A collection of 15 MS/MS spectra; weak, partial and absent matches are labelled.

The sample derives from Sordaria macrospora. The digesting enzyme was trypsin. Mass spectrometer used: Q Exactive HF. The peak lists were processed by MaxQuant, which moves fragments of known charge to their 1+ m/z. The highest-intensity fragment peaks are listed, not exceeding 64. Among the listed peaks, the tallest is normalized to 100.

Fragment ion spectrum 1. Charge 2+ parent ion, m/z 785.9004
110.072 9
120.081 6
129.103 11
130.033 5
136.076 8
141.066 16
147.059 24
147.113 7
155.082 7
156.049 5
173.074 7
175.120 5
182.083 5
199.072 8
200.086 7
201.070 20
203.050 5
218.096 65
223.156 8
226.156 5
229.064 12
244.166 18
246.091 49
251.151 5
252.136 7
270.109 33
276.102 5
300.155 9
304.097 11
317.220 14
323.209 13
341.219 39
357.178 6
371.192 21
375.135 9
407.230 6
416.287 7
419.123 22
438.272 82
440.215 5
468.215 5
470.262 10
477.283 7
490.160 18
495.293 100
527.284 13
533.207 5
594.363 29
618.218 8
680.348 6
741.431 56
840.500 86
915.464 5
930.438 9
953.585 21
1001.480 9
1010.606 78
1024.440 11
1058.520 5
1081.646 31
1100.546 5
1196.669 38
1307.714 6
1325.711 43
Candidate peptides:
#1 AC(pam)EDAGIVFVGPPPK (medium)
Annotation: 120.08 [F immonium] | 129.10 [y(1)-H2O] | 147.11 [y(1)] | 155.08 [internal GP] | 218.10 [a(2)] | 226.16 [y(2)-H2O] | 244.17 [y(2)] | 246.09 [b(2)] | 252.14 [internal GPP] | 276.10 [internal C(pam)E-CO] | 304.10 [internal C(pam)E] | 323.21 [y(3)-H2O] | 341.22 [y(3)] | 357.18 [internal DAGI] | 375.14 [b(3)] | 419.12 [internal C(pam)ED] | 438.27 [y(4)] | 490.16 [b(4)] | 495.29 [y(5)] | 594.36 [y(6)] | 618.22 [b(6)] | 741.43 [y(7)] | 840.50 [y(8)] | 953.59 [y(9)] | 1010.61 [y(10)] | 1081.65 [y(11)] | 1196.67 [y(12)] | 1325.71 [y(13)]

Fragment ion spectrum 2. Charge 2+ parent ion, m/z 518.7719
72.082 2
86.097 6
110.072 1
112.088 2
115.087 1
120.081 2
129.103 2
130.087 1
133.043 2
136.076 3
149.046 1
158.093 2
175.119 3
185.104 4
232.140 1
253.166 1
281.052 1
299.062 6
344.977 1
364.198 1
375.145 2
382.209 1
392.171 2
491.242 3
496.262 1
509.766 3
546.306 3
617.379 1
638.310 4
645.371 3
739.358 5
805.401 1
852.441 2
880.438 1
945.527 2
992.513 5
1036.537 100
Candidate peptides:
#1 (fo)-RITFVC(cam)GR (fairly high)
Modified residues: formylation on the N-terminus and carbamidomethylation on C6
Chemical formula: C44H73N15O12S
Calculated mass: 1035.5284 Da
Precursor mass error: +0.8 ppm
Explained intensity: 84%
Taxon: Sordaria macrospora
Annotation: 72.08 [V immonium] | 86.10 [L/I immonium] | 112.09 [R-NH3 immonium] | 120.08 [F immonium] | 133.04 [C(cam) immonium] | 158.09 [y(1)-NH3] | 175.12 [y(1)] | 185.10 [b(1)] | 232.14 [y(2)] | 375.15 [y(3)-NH3] | 382.21 [b(3)-NH3] | 392.17 [y(3)] | 491.24 [y(4)] | 509.77 [prec-H2O++] | 546.31 [b(4)] | 617.38 [a(5)] | 638.31 [y(5)] | 645.37 [b(5)] | 739.36 [y(6)] | 805.40 [b(6)] | 852.44 [y(7)] | 1036.54 [prec]

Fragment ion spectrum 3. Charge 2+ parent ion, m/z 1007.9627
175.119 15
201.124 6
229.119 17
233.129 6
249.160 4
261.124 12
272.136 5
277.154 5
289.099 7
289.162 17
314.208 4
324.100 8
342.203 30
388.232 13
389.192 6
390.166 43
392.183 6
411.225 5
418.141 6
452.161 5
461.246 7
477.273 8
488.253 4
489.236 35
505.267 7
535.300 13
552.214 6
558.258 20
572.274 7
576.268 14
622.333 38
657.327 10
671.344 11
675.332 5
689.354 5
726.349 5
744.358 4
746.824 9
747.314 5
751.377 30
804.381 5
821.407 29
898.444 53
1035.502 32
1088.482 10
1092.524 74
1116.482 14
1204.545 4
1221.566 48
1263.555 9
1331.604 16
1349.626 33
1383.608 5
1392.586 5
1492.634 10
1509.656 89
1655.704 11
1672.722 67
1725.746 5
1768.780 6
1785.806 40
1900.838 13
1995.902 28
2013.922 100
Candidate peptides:
#1 LDIYC(cam)QEGHFESFVNR as its M+1 isotope (high)
Modified residues: carbamidomethylation on C5
Chemical formula: C89H128N24O28S
Calculated mass: 2012.9051 Da
Explained intensity: 76%
Taxon: Sordaria macrospora
Annotation: 175.12 [y(1)] | 201.12 [a(2)] | 229.12 [b(2)] | 249.16 [internal IY-CO] | 272.14 [y(2)-NH3] | 277.15 [internal IY] | 289.10 [internal C(cam)Q] | 289.16 [y(2)] | 314.21 [a(3)] | 324.10 [internal YC(cam)] | 342.20 [b(3)] | 388.23 [y(3)] | 392.18 [internal DIY] | 418.14 [internal C(cam)QE] | 452.16 [internal YC(cam)Q] | 477.27 [a(4)] | 505.27 [b(4)] | 535.30 [y(4)] | 552.21 [internal DIYC(cam)] | 622.33 [y(5)] | 746.82 [y(12)-NH3++] | 751.38 [y(6)] | 898.44 [y(7)] | 1035.50 [y(8)] | 1088.48 [a(9)] | 1092.52 [y(9)] | 1116.48 [b(9)] | 1204.55 [y(10)-NH3] | 1221.57 [y(10)] | 1263.56 [b(10)] | 1331.60 [y(11)-H2O] | 1349.63 [y(11)] | 1392.59 [b(11)] | 1492.63 [y(12)-NH3] | 1509.66 [y(12)] | 1655.70 [y(13)-NH3] | 1672.72 [y(13)] | 1768.78 [y(14)-NH3] | 1785.81 [y(14)] | 1900.84 [y(15)] | 2013.92 [prec]

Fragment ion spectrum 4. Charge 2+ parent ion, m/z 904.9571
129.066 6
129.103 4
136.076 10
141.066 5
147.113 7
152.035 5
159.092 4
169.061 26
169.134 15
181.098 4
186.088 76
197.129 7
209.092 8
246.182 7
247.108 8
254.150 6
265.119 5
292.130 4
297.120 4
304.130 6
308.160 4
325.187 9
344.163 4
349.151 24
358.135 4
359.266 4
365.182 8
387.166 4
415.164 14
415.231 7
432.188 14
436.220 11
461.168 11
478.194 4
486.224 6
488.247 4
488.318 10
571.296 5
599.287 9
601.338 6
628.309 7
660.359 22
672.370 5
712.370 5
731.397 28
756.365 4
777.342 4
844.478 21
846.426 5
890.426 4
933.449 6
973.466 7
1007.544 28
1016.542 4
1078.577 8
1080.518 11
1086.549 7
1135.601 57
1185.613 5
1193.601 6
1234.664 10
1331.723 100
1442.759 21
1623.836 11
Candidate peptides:
#1 GQYT(fo)PVGAYLAGDEIVK (fairly high)
Modified residues: formylation on T4
Chemical formula: C82H125N19O27
Calculated mass: 1807.8992 Da
Precursor mass error: +0.2 ppm
Explained intensity: 69%
Taxon: Sordaria macrospora
Annotation: 129.07 [internal GA] | 129.10 [y(1)-H2O] | 136.08 [Y immonium] | 147.11 [y(1)] | 169.06 [b(2)-NH3] | 169.13 [internal PV-CO] | 186.09 [b(2)] | 197.13 [internal PV] | 246.18 [y(2)] | 254.15 [internal PVG] | 292.13 [internal QY] | 325.19 [internal PVGA] | 349.15 [b(3)] | 359.27 [y(3)] | 461.17 [b(4)-NH3] | 478.19 [b(4)] | 601.34 [internal PVGAYL] | 660.36 [y(6)] | 731.40 [y(7)] | 844.48 [y(8)] | 1007.54 [y(9)] | 1078.58 [y(10)] | 1135.60 [y(11)] | 1234.66 [y(12)] | 1331.72 [y(13)] | 1442.76 [y(14)-H2O] | 1623.84 [y(15)]

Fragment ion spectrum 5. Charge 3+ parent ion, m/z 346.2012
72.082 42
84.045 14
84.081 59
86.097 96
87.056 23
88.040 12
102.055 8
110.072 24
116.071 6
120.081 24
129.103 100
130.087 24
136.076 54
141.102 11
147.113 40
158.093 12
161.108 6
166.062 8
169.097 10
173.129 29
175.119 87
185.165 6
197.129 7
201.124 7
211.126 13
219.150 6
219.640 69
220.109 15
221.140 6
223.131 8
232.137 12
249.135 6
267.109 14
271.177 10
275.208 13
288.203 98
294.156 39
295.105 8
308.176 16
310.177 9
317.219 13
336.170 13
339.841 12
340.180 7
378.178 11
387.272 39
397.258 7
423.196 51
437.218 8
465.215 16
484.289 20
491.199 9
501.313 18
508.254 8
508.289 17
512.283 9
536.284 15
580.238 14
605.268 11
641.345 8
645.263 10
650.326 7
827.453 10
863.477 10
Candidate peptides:
#1 VH(cam)ELNVIR (low)
#2 (cam)-VHELNVIR (very low)
#3 VHE(cam)LNVIR (very low)
Positional isomers that this scan does not fully resolve.
Annotation for the first candidate: 72.08 [V immonium] | 84.05 [E-H2O immonium] | 86.10 [L/I immonium] | 87.06 [N immonium] | 102.06 [E immonium] | 110.07 [H immonium] | 158.09 [y(1)-NH3] | 175.12 [y(1)] | 271.18 [y(2)-NH3] | 288.20 [y(2)] | 294.16 [b(2)] | 387.27 [y(3)] | 423.20 [b(3)] | 437.22 [internal H(cam)EL] | 484.29 [y(4)-NH3] | 501.31 [y(4)] | 508.29 [a(4)] | 536.28 [b(4)] | 650.33 [b(5)]

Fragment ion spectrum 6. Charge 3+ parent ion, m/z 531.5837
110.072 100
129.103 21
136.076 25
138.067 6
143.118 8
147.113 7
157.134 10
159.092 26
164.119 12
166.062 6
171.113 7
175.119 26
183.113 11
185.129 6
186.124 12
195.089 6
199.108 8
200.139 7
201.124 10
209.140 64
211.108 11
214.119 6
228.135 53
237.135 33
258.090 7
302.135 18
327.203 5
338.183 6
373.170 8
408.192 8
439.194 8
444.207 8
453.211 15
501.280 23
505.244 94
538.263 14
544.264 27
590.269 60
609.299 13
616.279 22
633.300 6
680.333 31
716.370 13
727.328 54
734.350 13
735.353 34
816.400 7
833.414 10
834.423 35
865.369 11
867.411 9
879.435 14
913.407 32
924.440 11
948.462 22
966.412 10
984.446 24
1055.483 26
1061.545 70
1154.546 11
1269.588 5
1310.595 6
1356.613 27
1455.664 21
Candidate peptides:
#1 HVSDVAAWHHS(fo)YR (fairly high)
Modified residues: formylation on S11
Chemical formula: C71H97N23O20
Calculated mass: 1591.7280 Da
Precursor mass error: +0.8 ppm
Explained intensity: 49%
Taxon: Sordaria macrospora
Annotation: 110.07 [H immonium] | 136.08 [Y immonium] | 143.12 [internal VA-CO] | 159.09 [W immonium] | 171.11 [internal VA] | 175.12 [y(1)] | 209.14 [a(2)] | 237.14 [b(2)] | 302.14 [internal VSD] | 338.18 [y(2)] | 373.17 [internal SDVA] | 439.19 [b(4)] | 453.21 [y(3)] | 538.26 [b(5)] | 590.27 [y(4)] | 609.30 [b(6)] | 680.33 [b(7)] | 727.33 [y(5)] | 913.41 [y(6)] | 984.45 [y(7)] | 1055.48 [y(8)] | 1154.55 [y(9)] | 1269.59 [y(10)] | 1356.61 [y(11)]

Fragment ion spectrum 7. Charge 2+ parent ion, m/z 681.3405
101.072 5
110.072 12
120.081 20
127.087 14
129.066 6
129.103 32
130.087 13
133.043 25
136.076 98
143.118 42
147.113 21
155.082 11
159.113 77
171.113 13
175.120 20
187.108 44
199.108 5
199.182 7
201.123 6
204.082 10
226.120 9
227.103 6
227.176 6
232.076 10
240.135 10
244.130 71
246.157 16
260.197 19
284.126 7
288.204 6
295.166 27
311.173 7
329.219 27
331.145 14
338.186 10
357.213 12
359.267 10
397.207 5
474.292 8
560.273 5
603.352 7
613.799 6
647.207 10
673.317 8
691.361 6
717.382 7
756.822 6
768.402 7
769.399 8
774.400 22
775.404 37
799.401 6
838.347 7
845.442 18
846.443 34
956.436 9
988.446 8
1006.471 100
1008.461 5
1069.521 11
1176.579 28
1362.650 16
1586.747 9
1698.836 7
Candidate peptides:
#1 SVGIC(cam)AGS(fo)GADVLK (fairly high)
Modified residues: carbamidomethylation on C5 and formylation on S8
Chemical formula: C56H96N16O21S
Calculated mass: 1360.6657 Da
Precursor mass error: +0.6 ppm
Explained intensity: 38%
Taxon: Sordaria macrospora
Annotation: 129.10 [y(1)-H2O] | 130.09 [y(1)-NH3] | 133.04 [C(cam) immonium] | 147.11 [y(1)] | 159.11 [a(2)] | 187.11 [b(2)] | 226.12 [b(3)-H2O] | 244.13 [b(3)] | 260.20 [y(2)] | 329.22 [a(4)] | 331.15 [internal GIC(cam)] | 357.21 [b(4)] | 359.27 [y(3)] | 474.29 [y(4)] | 717.38 [y(7)] | 774.40 [y(8)] | 845.44 [y(9)] | 988.45 [y(10)-NH3]

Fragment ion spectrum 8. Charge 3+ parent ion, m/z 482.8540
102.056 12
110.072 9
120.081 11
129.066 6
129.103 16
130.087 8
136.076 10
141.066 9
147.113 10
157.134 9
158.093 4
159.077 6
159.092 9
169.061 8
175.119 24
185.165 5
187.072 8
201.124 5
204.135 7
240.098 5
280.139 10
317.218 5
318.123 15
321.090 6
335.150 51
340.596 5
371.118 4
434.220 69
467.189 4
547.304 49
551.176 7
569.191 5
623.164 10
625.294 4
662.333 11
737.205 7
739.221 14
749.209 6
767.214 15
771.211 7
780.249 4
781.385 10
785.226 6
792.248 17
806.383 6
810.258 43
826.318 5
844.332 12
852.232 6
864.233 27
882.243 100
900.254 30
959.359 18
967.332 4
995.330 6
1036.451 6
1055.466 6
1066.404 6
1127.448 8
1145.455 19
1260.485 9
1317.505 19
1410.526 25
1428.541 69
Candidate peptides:
#1 EGDSVDGSDLVC(cam)R plus a calcium ion in place of two protons (+37.947 Da), site not determined (fairly high)
Taxon: Sordaria macrospora
Annotation: 102.06 [a(1)] | 158.09 [y(1)-NH3] | 159.08 [a(2)] | 169.06 [b(2)-H2O] | 175.12 [y(1)] | 187.07 [b(2)] | 318.12 [y(2)-NH3] | 335.15 [y(2)] | 371.12 [b(4)-H2O] | 434.22 [y(3)] | 547.30 [y(4)] | 623.16 [b(6)-H2O] | 662.33 [y(5)] | 767.21 [b(8)-H2O] | 785.23 [b(8)] | 806.38 [y(7)] | 882.24 [b(9)-H2O] | 900.25 [b(9)] | 959.36 [y(8)] | 995.33 [b(10)-H2O] | 1127.45 [y(10)-H2O] | 1145.46 [y(10)] | 1260.49 [y(11)] | 1317.51 [y(12)]

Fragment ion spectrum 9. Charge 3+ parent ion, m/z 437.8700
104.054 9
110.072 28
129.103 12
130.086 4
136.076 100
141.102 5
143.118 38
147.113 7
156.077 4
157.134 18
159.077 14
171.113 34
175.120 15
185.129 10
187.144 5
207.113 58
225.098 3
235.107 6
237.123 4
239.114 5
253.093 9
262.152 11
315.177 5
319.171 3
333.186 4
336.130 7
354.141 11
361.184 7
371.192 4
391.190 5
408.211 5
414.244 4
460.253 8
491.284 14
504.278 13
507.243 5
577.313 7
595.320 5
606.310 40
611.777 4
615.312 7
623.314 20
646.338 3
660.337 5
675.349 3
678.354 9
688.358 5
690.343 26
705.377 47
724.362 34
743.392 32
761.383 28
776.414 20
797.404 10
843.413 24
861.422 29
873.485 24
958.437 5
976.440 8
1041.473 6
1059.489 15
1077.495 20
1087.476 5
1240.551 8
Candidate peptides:
#1 AYTDHT(fo)YVASR (very low)
#2 AYTDHTYVAS(fo)R (very low)
Positional isomers that this scan does not fully resolve.
Annotation for the first candidate: 110.07 [H immonium] | 136.08 [Y immonium] | 143.12 [internal VA-CO] | 159.08 [internal AS] | 171.11 [internal VA] | 175.12 [y(1)] | 207.11 [a(2)] | 225.10 [internal DH-CO] | 235.11 [b(2)] | 253.09 [internal DH] | 262.15 [y(2)] | 315.18 [y(3)-H2O] | 333.19 [y(3)] | 336.13 [internal TDH-H2O] | 354.14 [internal TDH] | 414.24 [y(4)-H2O] | 577.31 [y(5)-H2O] | 595.32 [y(5)] | 611.78 [y(10)-H2O++] | 724.36 [y(6)] | 843.41 [y(7)-H2O] | 861.42 [y(7)] | 958.44 [y(8)-H2O] | 976.44 [y(8)] | 1059.49 [y(9)-H2O] | 1077.50 [y(9)] | 1240.55 [y(10)]

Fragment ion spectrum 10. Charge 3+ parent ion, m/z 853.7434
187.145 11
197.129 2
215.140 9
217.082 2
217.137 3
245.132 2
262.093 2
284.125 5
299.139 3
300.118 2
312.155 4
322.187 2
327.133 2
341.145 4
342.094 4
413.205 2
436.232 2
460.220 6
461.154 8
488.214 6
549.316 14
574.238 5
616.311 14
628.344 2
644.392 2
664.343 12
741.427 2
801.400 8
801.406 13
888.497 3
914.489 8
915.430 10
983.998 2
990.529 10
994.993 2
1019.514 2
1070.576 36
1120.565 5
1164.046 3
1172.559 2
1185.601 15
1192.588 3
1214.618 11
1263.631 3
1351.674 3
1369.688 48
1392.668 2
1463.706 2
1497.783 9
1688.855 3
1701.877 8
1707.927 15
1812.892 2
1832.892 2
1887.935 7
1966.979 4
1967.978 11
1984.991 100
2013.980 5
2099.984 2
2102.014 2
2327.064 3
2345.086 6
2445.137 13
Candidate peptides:
#1 ITSEDPGEGFKPSNGELHDLNFR (low)
Annotation: 187.15 [a(2)] | 197.13 [b(2)-H2O] | 215.14 [b(2)] | 322.19 [y(2)] | 413.21 [b(4)-H2O] | 436.23 [y(3)] | 549.32 [y(4)] | 664.34 [y(5)] | 801.40 [y(6)] | 914.49 [y(7)] | 1164.05 [y(21)-H2O++] | 2013.98 [y(18)] | 2327.06 [y(21)-H2O] | 2345.09 [y(21)]

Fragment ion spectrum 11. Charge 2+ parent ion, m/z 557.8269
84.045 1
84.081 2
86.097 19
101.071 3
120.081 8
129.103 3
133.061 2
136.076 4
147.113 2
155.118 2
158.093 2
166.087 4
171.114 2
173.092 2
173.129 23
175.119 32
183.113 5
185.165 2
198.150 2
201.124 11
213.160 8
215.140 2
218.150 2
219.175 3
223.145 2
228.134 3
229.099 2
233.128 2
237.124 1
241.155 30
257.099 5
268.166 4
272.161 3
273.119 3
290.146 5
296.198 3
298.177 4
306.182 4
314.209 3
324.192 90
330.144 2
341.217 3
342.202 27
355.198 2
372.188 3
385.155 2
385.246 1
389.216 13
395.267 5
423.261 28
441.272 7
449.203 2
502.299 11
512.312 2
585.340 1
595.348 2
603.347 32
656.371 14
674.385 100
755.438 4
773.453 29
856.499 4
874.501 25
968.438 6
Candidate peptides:
#1 (fo)-LVTVATLVDR (fairly high)
Modified residues: formylation on the N-terminus
Chemical formula: C49H87N13O16
Calculated mass: 1113.6394 Da
Precursor mass error: -0.1 ppm
Explained intensity: 86%
Taxon: Sordaria macrospora
Annotation: 86.10 [L/I immonium] | 158.09 [y(1)-NH3] | 171.11 [internal VA] | 173.09 [internal AT] | 173.13 [internal VT-CO] | 175.12 [y(1)] | 183.11 [internal VT-H2O] | 201.12 [internal VT] | 213.16 [a(2)] | 215.14 [internal TL] | 223.15 [b(2)-H2O] | 241.16 [b(2)] | 272.16 [internal TVA] | 273.12 [y(2)-NH3] | 290.15 [y(2)] | 314.21 [a(3)] | 324.19 [b(3)-H2O] | 342.20 [b(3)] | 372.19 [y(3)-NH3] | 385.25 [internal VATL] | 389.22 [y(3)] | 423.26 [b(4)-H2O] | 441.27 [b(4)] | 502.30 [y(4)] | 512.31 [b(5)] | 585.34 [y(5)-H2O] | 595.35 [b(6)-H2O] | 603.35 [y(5)] | 656.37 [y(6)-H2O] | 674.39 [y(6)] | 755.44 [y(7)-H2O] | 773.45 [y(7)] | 856.50 [y(8)-H2O] | 874.50 [y(8)]

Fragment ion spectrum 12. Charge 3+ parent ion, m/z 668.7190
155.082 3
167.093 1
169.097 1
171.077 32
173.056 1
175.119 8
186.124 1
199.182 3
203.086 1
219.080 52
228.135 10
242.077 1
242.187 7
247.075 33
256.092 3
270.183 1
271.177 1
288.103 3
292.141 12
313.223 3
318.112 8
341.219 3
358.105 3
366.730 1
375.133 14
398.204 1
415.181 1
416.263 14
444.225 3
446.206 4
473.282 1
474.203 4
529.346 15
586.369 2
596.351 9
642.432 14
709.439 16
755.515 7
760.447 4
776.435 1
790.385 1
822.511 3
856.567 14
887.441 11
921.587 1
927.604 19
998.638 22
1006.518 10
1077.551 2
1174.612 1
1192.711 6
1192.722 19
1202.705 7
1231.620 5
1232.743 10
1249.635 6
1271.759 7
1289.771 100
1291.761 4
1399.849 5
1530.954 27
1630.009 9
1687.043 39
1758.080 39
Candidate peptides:
#1 DMAGVLKPH(cam)AATLLIGAIR (fairly high)
Modified residues: carbamidomethylation on H9
Chemical formula: C89H154N26O24S
Calculated mass: 2003.1350 Da
Precursor mass error: +0.1 ppm
Explained intensity: 80%
Taxon: Sordaria macrospora
Annotation: 175.12 [y(1)] | 203.09 [internal MA] | 219.08 [a(2)] | 228.14 [internal AGV] | 242.19 [internal LK] | 247.08 [b(2)] | 270.18 [internal GVL] | 271.18 [y(2)-NH3] | 292.14 [internal PH(cam)] | 318.11 [b(3)] | 341.22 [internal AGVL] | 375.13 [b(4)] | 398.20 [b(8)-NH3++] | 416.26 [y(4)] | 446.21 [a(5)] | 474.20 [b(5)] | 529.35 [y(5)] | 642.43 [y(6)] | 709.44 [y(13)++] | 755.52 [y(7)] | 856.57 [y(8)] | 927.60 [y(9)] | 998.64 [y(10)] | 1006.52 [b(9)] | 1077.55 [b(10)] | 1192.71 [y(11)] | 1231.62 [b(12)-H2O] | 1249.64 [b(12)] | 1271.76 [y(12)-H2O] | 1289.77 [y(12)] | 1399.85 [y(13)-H2O] | 1530.95 [y(14)] | 1630.01 [y(15)] | 1687.04 [y(16)] | 1758.08 [y(17)]

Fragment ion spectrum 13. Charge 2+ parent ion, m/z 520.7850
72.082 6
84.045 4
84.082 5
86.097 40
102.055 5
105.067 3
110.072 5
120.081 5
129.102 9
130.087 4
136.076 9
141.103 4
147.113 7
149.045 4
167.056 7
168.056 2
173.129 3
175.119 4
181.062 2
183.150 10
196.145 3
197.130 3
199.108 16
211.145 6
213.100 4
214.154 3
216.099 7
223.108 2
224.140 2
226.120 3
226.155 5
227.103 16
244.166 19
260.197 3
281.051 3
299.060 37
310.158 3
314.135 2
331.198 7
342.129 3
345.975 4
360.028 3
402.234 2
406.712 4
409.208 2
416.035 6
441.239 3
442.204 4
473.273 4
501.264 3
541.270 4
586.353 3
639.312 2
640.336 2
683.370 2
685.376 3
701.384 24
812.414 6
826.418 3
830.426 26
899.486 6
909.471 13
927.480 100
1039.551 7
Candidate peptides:
#1 LPES(fo)LAASPK (fairly high)
Modified residues: formylation on S4
Chemical formula: C46H77N11O16
Calculated mass: 1039.5550 Da
Precursor mass error: +0.5 ppm
Explained intensity: 65%
Taxon: Sordaria macrospora
Annotation: 84.05 [E-H2O immonium] | 84.08 [K-NH3 immonium] | 86.10 [L/I immonium] | 102.06 [E immonium] | 129.10 [y(1)-H2O] | 130.09 [y(1)-NH3] | 147.11 [y(1)] | 183.15 [a(2)] | 199.11 [internal PE-CO] | 211.15 [b(2)] | 226.16 [y(2)-H2O] | 227.10 [internal PE] | 244.17 [y(2)] | 331.20 [y(3)] | 342.13 [internal PES(fo)] | 402.23 [y(4)] | 406.71 [y(8)-H2O++] | 473.27 [y(5)] | 586.35 [y(6)] | 683.37 [y(7)-H2O] | 701.38 [y(7)] | 812.41 [y(8)-H2O] | 830.43 [y(8)] | 909.47 [y(9)-H2O] | 927.48 [y(9)]

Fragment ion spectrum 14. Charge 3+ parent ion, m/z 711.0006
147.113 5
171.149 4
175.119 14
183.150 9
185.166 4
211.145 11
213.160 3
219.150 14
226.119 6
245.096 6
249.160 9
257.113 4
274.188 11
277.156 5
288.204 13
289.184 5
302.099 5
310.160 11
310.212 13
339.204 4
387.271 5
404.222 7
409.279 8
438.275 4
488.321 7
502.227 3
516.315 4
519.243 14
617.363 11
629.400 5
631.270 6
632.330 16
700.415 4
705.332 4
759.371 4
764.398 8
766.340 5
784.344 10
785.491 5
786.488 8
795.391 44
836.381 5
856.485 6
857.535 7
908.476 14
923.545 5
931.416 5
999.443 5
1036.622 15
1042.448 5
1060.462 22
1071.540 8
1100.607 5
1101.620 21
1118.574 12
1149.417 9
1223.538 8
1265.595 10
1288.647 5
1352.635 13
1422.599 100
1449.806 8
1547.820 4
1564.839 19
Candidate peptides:
#1 (fo)-DASKPEAGFEYLYLDDAAK (low)
#2 DAS(fo)KPEAGFEYLYLDDAAK (very low)
Positional isomers that this scan does not fully resolve.
Taxon: Sordaria macrospora
Annotation for the first candidate: 147.11 [y(1)] | 289.18 [y(3)] | 302.10 [b(3)] | 519.24 [y(5)] | 631.27 [internal PEAGFE] | 632.33 [y(6)] | 705.33 [prec-NH3+++] | 766.34 [b(8)-H2O] | 784.34 [b(8)] | 795.39 [y(7)] | 908.48 [y(8)] | 931.42 [b(9)] | 1042.45 [b(10)-H2O] | 1060.46 [b(10)] | 1071.54 [y(9)]

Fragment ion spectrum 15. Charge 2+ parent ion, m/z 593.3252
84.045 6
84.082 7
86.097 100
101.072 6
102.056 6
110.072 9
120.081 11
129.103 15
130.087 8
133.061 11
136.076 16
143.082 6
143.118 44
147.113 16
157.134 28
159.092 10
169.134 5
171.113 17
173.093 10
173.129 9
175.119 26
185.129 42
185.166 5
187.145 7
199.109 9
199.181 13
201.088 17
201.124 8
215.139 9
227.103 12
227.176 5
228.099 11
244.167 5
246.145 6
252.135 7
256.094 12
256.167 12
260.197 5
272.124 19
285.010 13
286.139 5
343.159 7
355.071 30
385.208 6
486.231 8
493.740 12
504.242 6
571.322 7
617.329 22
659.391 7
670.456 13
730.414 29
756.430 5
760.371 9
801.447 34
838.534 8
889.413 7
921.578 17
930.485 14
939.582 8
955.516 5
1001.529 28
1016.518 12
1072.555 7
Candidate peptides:
#1 LAAEALIT(fo)AER (fairly high)
Modified residues: formylation on T8
Chemical formula: C51H88N14O18
Calculated mass: 1184.6401 Da
Precursor mass error: -3.6 ppm
Explained intensity: 51%
Taxon: Sordaria macrospora
Annotation: 84.05 [E-H2O immonium] | 86.10 [L/I immonium] | 102.06 [E immonium] | 143.08 [internal AA] | 157.13 [a(2)] | 173.09 [internal AE-CO] | 175.12 [y(1)] | 185.13 [b(2)] | 199.18 [internal LI-CO] | 201.09 [internal AE] | 227.18 [internal LI] | 256.17 [b(3)] | 272.12 [internal AAE] | 343.16 [internal AAEA] | 385.21 [b(4)] | 486.23 [y(4)-H2O] | 504.24 [y(4)] | 617.33 [y(5)] | 730.41 [y(6)] | 801.45 [y(7)] | 930.49 [y(8)] | 1001.53 [y(9)] | 1072.56 [y(10)]